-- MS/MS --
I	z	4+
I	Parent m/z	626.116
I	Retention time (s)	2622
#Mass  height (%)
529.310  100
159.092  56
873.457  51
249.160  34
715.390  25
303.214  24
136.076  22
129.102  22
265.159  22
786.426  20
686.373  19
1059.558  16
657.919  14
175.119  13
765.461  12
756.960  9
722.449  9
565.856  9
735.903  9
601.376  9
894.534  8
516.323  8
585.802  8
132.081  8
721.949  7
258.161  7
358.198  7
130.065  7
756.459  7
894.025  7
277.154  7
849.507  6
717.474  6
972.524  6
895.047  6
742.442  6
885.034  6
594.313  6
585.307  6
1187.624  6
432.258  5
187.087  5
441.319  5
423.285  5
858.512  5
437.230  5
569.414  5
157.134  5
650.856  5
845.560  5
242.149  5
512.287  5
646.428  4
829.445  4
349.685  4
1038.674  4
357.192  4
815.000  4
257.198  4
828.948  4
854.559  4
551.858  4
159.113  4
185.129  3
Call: YIKKLAKWVAIQSVSAWPEKR 99%
Mods: none
Elemental formula: C119H189N31O28
Organism: Homo sapiens
Neutral mass: 2500.435 Da
Residues the ladder does not order: Y1-I2, K3-L5
Assignments: 136.08 imm(Y), 157.13 int. LA-CO, 159.09 imm(W), 175.12 y1, 185.13 int. LA, 242.15 int. IQ, 249.16 a2, 257.20 int. KK, 265.16 y4^2+, 277.15 b2, 303.21 y2, 349.69 y5-NH3^2+, 357.19 int. WVA, 358.20 y5^2+, 423.29 b7^2+, 432.26 y3, 437.23 y7^2+, 441.32 int. KKLA, 512.29 y4-NH3, 516.32 b8^2+, 529.31 y4, 565.86 b9^2+, 585.31 y10-H2O^2+, 585.80 y10-NH3^2+, 594.31 y10^2+, 601.38 b10^2+, 646.43 b5, 650.86 y11^2+, 657.92 b11^2+, 686.37 y12^2+, 715.39 y5, 717.47 b6, 721.95 b12^2+, 722.45 b12^2+ M+1, 735.90 y13^2+, 742.44 y19^3+, 756.46 b13-H2O^2+, 756.96 b13-H2O^2+ M+1, 765.46 b13^2+, 786.43 y6, 815.00 b14^2+, 828.95 y14^2+, 829.45 y14^2+ M+1, 845.56 b7, 849.51 b15-H2O^2+, 858.51 b15^2+, 873.46 y7, 885.03 b16-H2O^2+, 894.03 b16^2+, 894.53 b16^2+ M+1, 972.52 y8, 1059.56 y9, 1187.62 y10

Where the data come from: The biological material was derived from Homo sapiens. Enzymatic digestion was performed using trypsin. Fragmentation used: HCD.